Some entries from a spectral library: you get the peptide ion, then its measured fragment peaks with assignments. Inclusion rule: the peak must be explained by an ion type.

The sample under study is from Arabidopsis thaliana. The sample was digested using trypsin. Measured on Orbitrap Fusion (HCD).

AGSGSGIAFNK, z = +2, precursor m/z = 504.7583
84.080	13	imm K-NH3
86.096	12	imm L/I
101.070	20	a2
117.065	14	internal GS-CO
120.080	12	imm F
127.050	7	internal GS-H2O
129.065	48	b2
129.102	52	y1-H2O
130.086	10	y1-NH3
145.060	33	internal GS
147.112	25	y1
188.102	7	a3
191.117	6	internal AF-CO
198.087	9	b3-H2O
214.082	6	internal SGS-H2O
216.097	15	b3
219.112	10	internal AF
232.092	5	internal SGS
242.149	8	internal GIA
244.128	18	y2-NH3
255.108	13	b4-H2O
258.144	6	internal SGI
261.155	71	y2
289.114	7	internal GSGS
329.182	6	internal SGIA
342.140	11	b5-H2O
359.697	9	y7-H2O^2+
388.208	18	y8-H2O^2+
391.197	7	y3-NH3
399.163	8	b6-H2O
408.223	54	y3
431.724	36	y9-H2O^2+
460.235	35	y10-H2O^2+
479.260	100	y4
495.752	10	parent-H2O^2+
512.246	12	b7-H2O
583.283	7	b8-H2O
592.343	24	y5
649.365	65	y6
736.397	48	y7
775.409	6	y8-H2O
793.418	50	y8
880.450	25	y9
937.472	17	y10
Est. probability: 99%

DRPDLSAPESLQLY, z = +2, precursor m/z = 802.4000
101.070	6	imm Q
136.074	5	imm Y
173.127	7	internal LS-CO
182.080	19	y1
199.106	4	internal PE-CO
201.122	7	internal LS
214.154	7	internal LQ-CO
227.101	15	internal PE
242.149	14	internal LQ
255.107	8	b2-NH3
272.134	6	b2
295.164	25	y2
296.123	25	internal PES-H2O
314.133	15	internal PES
329.181	6	internal SLQ
369.183	4	b3
405.212	12	y3-H2O
423.224	3	y3
426.713	4	b8^2+
484.214	15	b4
491.232	4	b9^2+
525.744	15	b10-H2O^2+
534.750	10	b10^2+
555.276	20	internal PESLQ
582.286	13	b11-H2O^2+
591.293	3	b11^2+
597.297	8	b5
646.316	4	b12-H2O^2+
655.319	4	b12^2+
666.320	5	b6-H2O
668.359	7	internal PESLQL
684.328	19	b6
711.863	9	b13^2+
727.372	20	a7
737.355	8	b7-H2O
755.366	100	b7
849.436	6	y7
852.416	3	b8
953.469	7	a9
981.460	34	b9
1040.504	4	a10
1050.484	37	b10-H2O
1068.492	43	b10
1153.582	26	a11
1163.564	4	b11-H2O
1181.576	37	b11
1281.641	21	a12
1309.635	52	b12
Est. probability: 99%

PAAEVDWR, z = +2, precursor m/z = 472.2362
115.086	1	internal AA-CO
141.102	49	a2
143.081	2	internal AA
158.092	3	y1-NH3
159.091	3	imm W
169.097	36	b2
173.092	2	internal AE-CO
175.119	14	y1
187.108	3	internal VD-CO
201.087	5	internal AE
215.103	2	internal VD
240.134	10	b3
272.124	3	internal AAE
302.113	2	internal DW
341.183	2	a4
344.171	7	y2-NH3
361.198	100	y2
369.177	8	b4
371.192	1	internal AAEV
415.182	2	internal AEVD
459.195	2	y3-NH3
468.249	2	b5
476.224	5	y3
575.294	12	y4
583.270	3	b6
686.320	2	y5-H2O
704.335	14	y5
775.372	49	y6
846.409	52	y7
Est. probability: 99%

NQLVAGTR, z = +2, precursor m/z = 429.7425
86.096	13	imm L/I
87.055	22	a1
226.082	41	b2-NH3
243.109	51	b2
333.188	17	y3
356.194	21	b3
404.225	65	y4
503.294	100	y5
616.377	79	y6
Est. probability: 99%

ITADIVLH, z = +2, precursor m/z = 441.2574
86.096	100	imm L/I
110.071	12	imm H
156.076	47	y1
187.144	28	a2
197.129	10	b2-H2O
215.139	17	b2
269.161	32	y2
300.155	16	internal ADI
368.226	12	y3
399.223	9	internal ADIV
401.200	9	b4
596.338	12	y5
667.376	11	y6
768.425	12	y7
Est. probability: 99%

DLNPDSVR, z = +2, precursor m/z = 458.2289
86.096	12	imm L/I
87.055	13	imm N
88.039	8	a1
175.119	8	y1
201.123	100	a2
229.118	18	b2
287.152	16	y5^2+
361.218	23	y3
573.300	81	y5
687.341	28	y6
Est. probability: 98%